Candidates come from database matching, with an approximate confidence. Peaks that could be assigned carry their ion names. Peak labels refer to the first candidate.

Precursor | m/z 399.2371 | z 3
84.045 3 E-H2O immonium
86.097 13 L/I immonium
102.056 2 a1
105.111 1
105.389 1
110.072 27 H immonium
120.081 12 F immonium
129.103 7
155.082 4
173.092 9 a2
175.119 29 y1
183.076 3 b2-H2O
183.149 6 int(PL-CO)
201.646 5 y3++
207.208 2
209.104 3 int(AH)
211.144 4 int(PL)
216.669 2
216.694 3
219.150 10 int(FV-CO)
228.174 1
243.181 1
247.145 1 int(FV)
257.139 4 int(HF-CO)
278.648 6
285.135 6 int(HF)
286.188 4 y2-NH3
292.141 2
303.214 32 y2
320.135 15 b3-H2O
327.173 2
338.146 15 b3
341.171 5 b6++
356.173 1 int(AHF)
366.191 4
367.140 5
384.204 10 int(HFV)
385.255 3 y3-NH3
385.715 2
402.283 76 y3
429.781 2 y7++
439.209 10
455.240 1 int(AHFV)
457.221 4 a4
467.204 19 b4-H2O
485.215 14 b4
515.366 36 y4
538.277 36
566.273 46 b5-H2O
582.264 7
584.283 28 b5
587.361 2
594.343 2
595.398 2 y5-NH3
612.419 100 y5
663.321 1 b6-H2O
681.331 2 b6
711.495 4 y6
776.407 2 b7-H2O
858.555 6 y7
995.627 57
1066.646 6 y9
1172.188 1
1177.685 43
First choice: EAHFVPLVKR, firm
Modified residues: none; Chemical formula: C56H90N16O13; Theoretical neutral mass: 1194.6873 Da; Mass error: +1.8 ppm; Cleavages seen: 8 of 9; Neutral mass: 1194.689 Da

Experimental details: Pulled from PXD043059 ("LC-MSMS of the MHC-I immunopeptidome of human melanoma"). Source species: Homo sapiens. Recorded for this sample: extract: MHC class I immunoprecipitated peptides. No enzymatic digestion preceded the measurement of these peptides. The measurements were made on orbitrap.